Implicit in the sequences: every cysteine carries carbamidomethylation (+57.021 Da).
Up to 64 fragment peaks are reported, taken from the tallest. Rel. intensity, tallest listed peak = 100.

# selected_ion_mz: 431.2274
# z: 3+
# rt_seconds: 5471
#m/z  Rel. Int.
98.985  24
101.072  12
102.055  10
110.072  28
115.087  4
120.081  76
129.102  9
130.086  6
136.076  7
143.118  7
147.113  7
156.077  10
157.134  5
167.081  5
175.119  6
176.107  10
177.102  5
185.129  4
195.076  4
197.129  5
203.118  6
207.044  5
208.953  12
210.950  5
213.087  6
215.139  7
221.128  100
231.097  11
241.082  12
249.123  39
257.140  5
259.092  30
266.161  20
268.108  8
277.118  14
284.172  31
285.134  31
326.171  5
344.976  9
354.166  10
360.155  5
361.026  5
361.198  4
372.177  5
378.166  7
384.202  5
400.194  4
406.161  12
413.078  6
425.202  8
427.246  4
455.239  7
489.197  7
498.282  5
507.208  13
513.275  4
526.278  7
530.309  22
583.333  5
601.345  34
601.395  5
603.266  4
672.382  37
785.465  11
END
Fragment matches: 147.113 is y1 +K | 284.172 is y2 +H | 530.309 is y4 +VF | 601.345 is y5 +A | 672.382 is y6 +A | 785.465 is y7 +I | 249.123 is b2 +TF | 378.166 is b3 +E | 507.208 is b4 +E | 129.102 is y1-H2O | 130.086 is y1-NH3 | 266.161 is y2-H2O | 360.155 is b3-H2O | 489.197 is b4-H2O | 221.128 is a2 | 157.134 is internal-IA-CO | 185.129 is internal-IA | 231.097 is internal-EE-CO | 241.082 is internal-EE-H2O | 257.140 is internal-FH-CO | 259.092 is internal-EE | 277.118 is internal-FE | 285.134 is internal-FH | 354.166 is internal-EEI-H2O | 372.177 is internal-EEI | 384.202 is internal-VFH | 406.161 is internal-FEE | 455.239 is internal-AVFH | 102.055 is imm(E) | 110.072 is imm(H) | 120.081 is imm(F)
Putative IDs:
1) TFEEIAAVFHK	confident, 99%
Modifications: none
Calculated monoisotopic mass: 1290.6608 Da
Bond coverage: 8 of 10

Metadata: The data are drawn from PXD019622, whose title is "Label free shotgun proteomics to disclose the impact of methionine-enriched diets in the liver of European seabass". The material is from Dicentrarchus labrax. Digestion: trypsin. Spectra were acquired on Q Exactive.